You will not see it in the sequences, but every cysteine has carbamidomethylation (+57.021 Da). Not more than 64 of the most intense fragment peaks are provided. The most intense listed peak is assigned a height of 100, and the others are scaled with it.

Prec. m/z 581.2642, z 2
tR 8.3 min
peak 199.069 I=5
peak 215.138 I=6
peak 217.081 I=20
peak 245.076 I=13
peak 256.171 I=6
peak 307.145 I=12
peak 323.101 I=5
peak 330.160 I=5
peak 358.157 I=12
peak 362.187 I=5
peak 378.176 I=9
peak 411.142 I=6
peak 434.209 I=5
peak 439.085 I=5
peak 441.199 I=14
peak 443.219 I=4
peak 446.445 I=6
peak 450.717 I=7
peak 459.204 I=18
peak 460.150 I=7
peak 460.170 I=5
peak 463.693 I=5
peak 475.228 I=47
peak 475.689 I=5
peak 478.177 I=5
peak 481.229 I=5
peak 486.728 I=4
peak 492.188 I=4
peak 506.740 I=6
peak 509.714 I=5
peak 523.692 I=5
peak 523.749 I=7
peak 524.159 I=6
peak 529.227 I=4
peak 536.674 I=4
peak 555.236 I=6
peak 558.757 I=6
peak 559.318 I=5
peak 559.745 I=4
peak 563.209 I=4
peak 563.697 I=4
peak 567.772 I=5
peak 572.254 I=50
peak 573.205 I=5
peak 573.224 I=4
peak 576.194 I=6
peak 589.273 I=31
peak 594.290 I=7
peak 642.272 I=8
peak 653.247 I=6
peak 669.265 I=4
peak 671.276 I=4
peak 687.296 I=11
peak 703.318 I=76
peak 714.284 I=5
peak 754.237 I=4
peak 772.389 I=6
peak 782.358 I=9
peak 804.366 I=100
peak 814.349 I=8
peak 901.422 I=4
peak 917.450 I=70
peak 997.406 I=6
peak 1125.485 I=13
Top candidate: DELTNNPACK (prob. 0.99)
Elemental formula: C46H76N14O19S
Calculated mass: 1160.5132 Da
Precursor mass error: +0.6 ppm
Cleavages seen: 8 of 9
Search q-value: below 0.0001
Protein's organism: Saccharomyces cerevisiae
Residues whose order the peaks leave open: C9-K10
Labelled peaks:
peak 199.069 I=5 = none
peak 215.138 I=6 = LT internal
peak 217.081 I=20 = a2
peak 245.076 I=13 = b2
peak 256.171 I=6 = none
peak 307.145 I=12 = y2
peak 323.101 I=5 = none
peak 330.160 I=5 = a3
peak 358.157 I=12 = b3
peak 362.187 I=5 = none
peak 378.176 I=9 = y3
peak 411.142 I=6 = none
peak 434.209 I=5 = none
peak 439.085 I=5 = none
peak 441.199 I=14 = b4-H2O
peak 443.219 I=4 = none
peak 446.445 I=6 = none
peak 450.717 I=7 = y8-NH3++
peak 459.204 I=18 = b4
peak 460.150 I=7 = none
peak 460.170 I=5 = none
peak 463.693 I=5 = none
peak 475.228 I=47 = y4
peak 475.689 I=5 = none
peak 478.177 I=5 = none
peak 481.229 I=5 = none
peak 486.728 I=4 = none
peak 492.188 I=4 = none
peak 506.740 I=6 = none
peak 509.714 I=5 = none
peak 523.692 I=5 = none
peak 523.749 I=7 = y9++
peak 524.159 I=6 = none
peak 529.227 I=4 = none
peak 536.674 I=4 = none
peak 555.236 I=6 = b5-H2O
peak 558.757 I=6 = none
peak 559.318 I=5 = none
peak 559.745 I=4 = none
peak 563.209 I=4 = none
peak 563.697 I=4 = none
peak 567.772 I=5 = none
peak 572.254 I=50 = prec-H2O++
peak 573.205 I=5 = none
peak 573.224 I=4 = none
peak 576.194 I=6 = none
peak 589.273 I=31 = y5
peak 594.290 I=7 = none
peak 642.272 I=8 = none
peak 653.247 I=6 = none
peak 669.265 I=4 = none
peak 671.276 I=4 = none
peak 687.296 I=11 = b6
peak 703.318 I=76 = y6
peak 714.284 I=5 = none
peak 754.237 I=4 = none
peak 772.389 I=6 = none
peak 782.358 I=9 = none
peak 804.366 I=100 = y7
peak 814.349 I=8 = none
peak 901.422 I=4 = none
peak 917.450 I=70 = y8
peak 997.406 I=6 = b9-H2O
peak 1125.485 I=13 = none

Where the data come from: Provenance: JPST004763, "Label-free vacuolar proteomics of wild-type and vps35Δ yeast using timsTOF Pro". The sample was prepared from Saccharomyces cerevisiae. Sample conditions: strain: BY4741; material: isolated vacuoles; genotype: wild type; time: stationary phase. The protease here was trypsin. These spectra were measured on timsTOF Pro.